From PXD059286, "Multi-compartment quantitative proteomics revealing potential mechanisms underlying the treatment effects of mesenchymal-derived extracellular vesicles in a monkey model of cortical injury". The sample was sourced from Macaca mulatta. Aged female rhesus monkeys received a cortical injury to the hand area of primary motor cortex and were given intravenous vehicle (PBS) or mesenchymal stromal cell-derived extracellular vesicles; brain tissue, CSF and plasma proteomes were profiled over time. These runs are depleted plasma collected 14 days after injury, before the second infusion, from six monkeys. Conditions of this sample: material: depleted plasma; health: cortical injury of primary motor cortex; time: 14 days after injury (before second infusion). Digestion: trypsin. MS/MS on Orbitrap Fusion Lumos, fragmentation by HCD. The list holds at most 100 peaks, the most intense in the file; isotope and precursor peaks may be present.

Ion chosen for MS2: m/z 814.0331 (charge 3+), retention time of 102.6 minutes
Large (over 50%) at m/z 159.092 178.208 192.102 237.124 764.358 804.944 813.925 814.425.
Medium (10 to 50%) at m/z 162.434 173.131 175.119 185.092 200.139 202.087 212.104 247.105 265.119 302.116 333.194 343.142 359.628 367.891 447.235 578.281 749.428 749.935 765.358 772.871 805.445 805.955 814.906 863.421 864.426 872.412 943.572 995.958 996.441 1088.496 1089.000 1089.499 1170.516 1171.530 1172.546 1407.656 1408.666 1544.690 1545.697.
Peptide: YTWDMAKHGTDDGVVWMNWK 0.90
Modifications: none | Chemical formula: C111H154N28O31S2 | Monoisotopic mass: 2439.0776 Da | Error: -0.1 ppm | Cleavages seen: 9 of 19 | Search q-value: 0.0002
Peak identities: 159.092 immonium W, 237.124 a2, 764.358 y5, 1088.496 y18^2, 265.119 b2, 863.421 y6, 1544.690 y13, 1089.000 y18^2 iso1, 333.194 y2, 447.235 y3, 1089.499 y18^2 iso2, 1407.656 y12, 864.426 y6 iso1, 578.281 y4, 765.358 y5 iso1, 1408.666 y12 iso1, 872.412 y15^2, 1545.697 y13 iso1, 302.116 int(WD), 200.139 int(AK), 247.105 b2-18